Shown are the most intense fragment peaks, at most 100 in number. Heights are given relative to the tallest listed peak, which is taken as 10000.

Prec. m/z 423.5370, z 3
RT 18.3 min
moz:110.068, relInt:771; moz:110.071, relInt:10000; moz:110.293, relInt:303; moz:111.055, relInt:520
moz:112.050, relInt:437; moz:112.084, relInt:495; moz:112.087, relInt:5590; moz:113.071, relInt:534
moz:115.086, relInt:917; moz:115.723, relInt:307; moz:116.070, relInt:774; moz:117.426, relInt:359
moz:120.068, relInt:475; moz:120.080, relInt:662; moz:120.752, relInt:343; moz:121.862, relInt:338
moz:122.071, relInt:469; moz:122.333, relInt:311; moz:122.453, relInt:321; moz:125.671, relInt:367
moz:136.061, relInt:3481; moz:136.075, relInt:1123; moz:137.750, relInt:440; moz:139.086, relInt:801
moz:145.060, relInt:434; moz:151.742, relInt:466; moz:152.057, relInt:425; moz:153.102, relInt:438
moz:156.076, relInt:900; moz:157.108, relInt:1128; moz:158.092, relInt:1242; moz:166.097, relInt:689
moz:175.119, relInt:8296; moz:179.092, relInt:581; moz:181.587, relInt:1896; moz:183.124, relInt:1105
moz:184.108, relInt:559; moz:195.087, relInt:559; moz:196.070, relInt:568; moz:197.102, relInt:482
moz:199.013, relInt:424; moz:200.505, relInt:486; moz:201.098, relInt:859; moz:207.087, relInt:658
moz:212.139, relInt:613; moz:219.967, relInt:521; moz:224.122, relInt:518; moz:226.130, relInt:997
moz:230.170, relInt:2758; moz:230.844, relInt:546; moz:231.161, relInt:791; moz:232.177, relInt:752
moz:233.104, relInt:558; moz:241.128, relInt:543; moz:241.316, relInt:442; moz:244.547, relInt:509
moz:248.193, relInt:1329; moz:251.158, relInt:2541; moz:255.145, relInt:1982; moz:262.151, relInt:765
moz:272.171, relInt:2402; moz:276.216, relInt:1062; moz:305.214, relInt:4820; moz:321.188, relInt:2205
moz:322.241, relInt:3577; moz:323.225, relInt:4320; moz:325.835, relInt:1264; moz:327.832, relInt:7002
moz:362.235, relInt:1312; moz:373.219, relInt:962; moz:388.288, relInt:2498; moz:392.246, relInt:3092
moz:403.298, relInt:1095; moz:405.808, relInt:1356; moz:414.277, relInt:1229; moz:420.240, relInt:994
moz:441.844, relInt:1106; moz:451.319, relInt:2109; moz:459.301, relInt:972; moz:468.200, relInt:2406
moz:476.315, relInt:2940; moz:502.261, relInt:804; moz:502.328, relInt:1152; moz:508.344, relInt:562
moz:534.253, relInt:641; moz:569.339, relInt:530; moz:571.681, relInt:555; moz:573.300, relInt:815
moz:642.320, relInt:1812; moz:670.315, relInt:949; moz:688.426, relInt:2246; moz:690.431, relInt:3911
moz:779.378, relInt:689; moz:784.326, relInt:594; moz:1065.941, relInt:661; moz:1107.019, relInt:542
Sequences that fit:
  (+304.21)-SHS(+79.97)AETPR, very strong
Chemical formula: C43[13C]7H83N14[15N]2O20P
Mass error: +0.7 ppm
Bond coverage: 6 of 7
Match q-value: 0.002
Source protein: ADAMTS-like protein 4 (Adamtsl4, Q80T21)
Position in protein: 210-217
Organism: Mus musculus
Explained peaks:
110.071	H immonium
112.087	R-NH3 immonium
157.108	y1-H2O
158.092	y1-NH3
175.119	y1
255.145	y2-NH3
272.171	y2
305.214	tag ion
373.219	y3
392.246	b1
502.261	y4
573.300	y5
642.320	y6-H3PO4
779.378	y7-H3PO4

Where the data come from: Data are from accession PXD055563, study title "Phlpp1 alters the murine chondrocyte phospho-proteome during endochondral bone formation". The origin of the sample is Mus musculus. The sample: material: chondrocytes; extract: phosphopeptide enriched (Fe-NTA); fraction: 03. Proteins were subjected to digestion with trypsin. These spectra were measured on Orbitrap Fusion Lumos.